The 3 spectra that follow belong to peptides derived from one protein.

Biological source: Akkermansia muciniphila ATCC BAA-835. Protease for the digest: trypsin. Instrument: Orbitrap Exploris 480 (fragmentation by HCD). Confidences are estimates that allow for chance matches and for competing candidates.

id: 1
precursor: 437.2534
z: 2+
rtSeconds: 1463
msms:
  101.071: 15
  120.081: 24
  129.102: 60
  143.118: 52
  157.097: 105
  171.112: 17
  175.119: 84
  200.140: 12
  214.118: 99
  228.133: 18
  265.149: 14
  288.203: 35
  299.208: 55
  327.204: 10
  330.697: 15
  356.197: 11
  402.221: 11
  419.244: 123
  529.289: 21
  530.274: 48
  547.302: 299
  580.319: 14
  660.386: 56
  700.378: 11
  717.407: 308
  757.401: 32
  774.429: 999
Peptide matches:
* VGGLQMLR: near certain
Peak annotations:
y1+	175.119
y2+	288.203
y3+	419.244
y4+	547.302
y5+	660.386
y5++	330.697
y6+	717.407
y7+	774.429
b2+	157.097
b3+	214.118
b4+	327.204
y3-NH3+	402.221
y4-H2O+	529.289
y4-NH3+	530.274
y6-NH3+	700.378
y7-NH3+	757.401
a2+	129.102
a4+	299.208
internal-GL-CO	143.118
internal-GL	171.112
internal-GGL	228.133
immonium Q	101.071

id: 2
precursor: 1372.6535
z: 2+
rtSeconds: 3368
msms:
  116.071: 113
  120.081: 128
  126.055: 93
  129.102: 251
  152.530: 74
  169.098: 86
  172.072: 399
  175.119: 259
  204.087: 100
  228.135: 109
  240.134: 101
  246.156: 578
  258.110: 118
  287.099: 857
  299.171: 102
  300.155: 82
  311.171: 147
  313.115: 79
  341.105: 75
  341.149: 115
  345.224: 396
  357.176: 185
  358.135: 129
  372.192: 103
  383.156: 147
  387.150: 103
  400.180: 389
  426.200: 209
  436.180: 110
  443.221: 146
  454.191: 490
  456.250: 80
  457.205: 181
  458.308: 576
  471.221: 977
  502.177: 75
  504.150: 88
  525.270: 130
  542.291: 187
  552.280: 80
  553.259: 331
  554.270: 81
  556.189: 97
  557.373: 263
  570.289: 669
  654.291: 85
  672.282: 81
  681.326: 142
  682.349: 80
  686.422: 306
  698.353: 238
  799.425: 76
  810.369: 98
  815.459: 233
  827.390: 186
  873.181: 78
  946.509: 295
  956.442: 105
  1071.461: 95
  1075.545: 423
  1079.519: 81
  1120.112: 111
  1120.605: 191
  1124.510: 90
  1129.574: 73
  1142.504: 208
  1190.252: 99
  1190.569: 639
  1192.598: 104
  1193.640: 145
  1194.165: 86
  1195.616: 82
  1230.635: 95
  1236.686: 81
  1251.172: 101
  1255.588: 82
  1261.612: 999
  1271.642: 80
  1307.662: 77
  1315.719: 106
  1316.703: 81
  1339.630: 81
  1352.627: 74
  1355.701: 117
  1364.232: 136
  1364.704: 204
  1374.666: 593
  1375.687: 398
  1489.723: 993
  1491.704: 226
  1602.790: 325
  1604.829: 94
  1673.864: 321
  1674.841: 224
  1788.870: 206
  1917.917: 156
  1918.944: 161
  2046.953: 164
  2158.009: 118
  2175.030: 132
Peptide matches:
* NGDIAVQEEDALDLADEMEEVLVAR: near certain
Peak annotations:
y1+	175.119
y2+	246.156
y3+	345.224
y4+	458.308
y5+	557.373
y6+	686.422
y7+	815.459
y8+	946.509
y9+	1075.545
y10+	1190.569
y11+	1261.612
y13+	1489.723
y14+	1602.790
y15+	1673.864
y16+	1788.870
y17+	1917.917
y18+	2046.953
y19+	2175.030
b2+	172.072
b3+	287.099
b4+	400.180
b5+	471.221
b6+	570.289
b7+	698.353
b8+	827.390
b9+	956.442
b10+	1071.461
b11+	1142.504
b12+	1255.588
y19-NH3+	2158.009
b4-NH3+	383.156
b5-NH3+	454.191
b6-H2O+	552.280
b6-NH3+	553.259
b7-NH3+	681.326
b8-NH3+	810.369
a6+	542.291
internal-VQ	228.135
internal-QE	258.110
internal-AVQ	299.171
internal-DIA	300.155
internal-VQE	357.176
internal-QEE	387.150
internal-QEED	502.177

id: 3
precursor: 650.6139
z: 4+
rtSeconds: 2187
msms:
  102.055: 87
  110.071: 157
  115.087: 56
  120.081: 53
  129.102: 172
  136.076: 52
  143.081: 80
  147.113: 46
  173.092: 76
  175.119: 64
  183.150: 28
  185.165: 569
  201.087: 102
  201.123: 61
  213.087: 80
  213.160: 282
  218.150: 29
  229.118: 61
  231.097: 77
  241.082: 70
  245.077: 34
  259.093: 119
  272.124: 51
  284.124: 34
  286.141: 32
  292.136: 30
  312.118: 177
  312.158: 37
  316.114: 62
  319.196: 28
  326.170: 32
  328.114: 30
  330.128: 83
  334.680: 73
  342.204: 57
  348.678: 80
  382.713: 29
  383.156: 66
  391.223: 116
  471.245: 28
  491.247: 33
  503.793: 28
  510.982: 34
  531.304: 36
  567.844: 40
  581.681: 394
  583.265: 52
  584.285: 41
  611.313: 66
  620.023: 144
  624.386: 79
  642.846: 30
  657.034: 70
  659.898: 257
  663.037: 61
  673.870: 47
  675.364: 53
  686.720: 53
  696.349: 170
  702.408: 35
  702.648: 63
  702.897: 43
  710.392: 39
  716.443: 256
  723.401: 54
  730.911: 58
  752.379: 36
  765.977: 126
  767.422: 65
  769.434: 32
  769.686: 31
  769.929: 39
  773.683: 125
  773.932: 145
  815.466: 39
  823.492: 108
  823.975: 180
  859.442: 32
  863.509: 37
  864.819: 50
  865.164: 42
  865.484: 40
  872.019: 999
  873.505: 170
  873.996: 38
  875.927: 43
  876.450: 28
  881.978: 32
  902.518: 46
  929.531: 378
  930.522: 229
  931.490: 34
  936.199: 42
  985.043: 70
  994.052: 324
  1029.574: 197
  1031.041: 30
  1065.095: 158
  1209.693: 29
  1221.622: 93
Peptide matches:
* LVEEAAEDPDVIAIKQVLYRTAR: very likely
Peak annotations:
y1+	175.119
y8++	503.793
y9++	567.844
y10++	624.386
y11++	659.898
y12++	716.443
y13++	765.977
y13+++	510.982
y14++	823.492
y15++	872.019
y15+++	581.681
y16++	929.531
y16+++	620.023
y17++	994.052
y17+++	663.037
y18++	1029.574
y18+++	686.720
y19++	1065.095
y19+++	710.392
b2+	213.160
b3+	342.204
b4+	471.245
y15-NH3++	863.509
y17-H2O++	985.043
a2+	185.165
internal-AA-CO	115.087
internal-AA	143.081
internal-TA	173.092
internal-EA	201.087
internal-VE-CO	201.123
internal-DP	213.087
internal-VE	229.118
internal-EE-CO	231.097
internal-EE-H2O	241.082
internal-ED	245.077
internal-EE	259.093
internal-EAA	272.124
internal-EEA-H2O	312.118
internal-PDV	312.158
internal-AED	316.114
internal-DPD	328.114
internal-EEA	330.128
immonium E	102.055
immonium Y	136.076

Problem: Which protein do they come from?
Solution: Polyphosphate kinase (ppk, B2UQN5).

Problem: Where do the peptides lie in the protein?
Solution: VGGLQMLR (52-59), NGDIAVQEEDALDLADEMEEVLVAR (224-248), LVEEAAEDPDVIAIKQVLYRTAR (348-370).

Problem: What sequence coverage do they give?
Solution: A total of 56 of 695 residues (8%).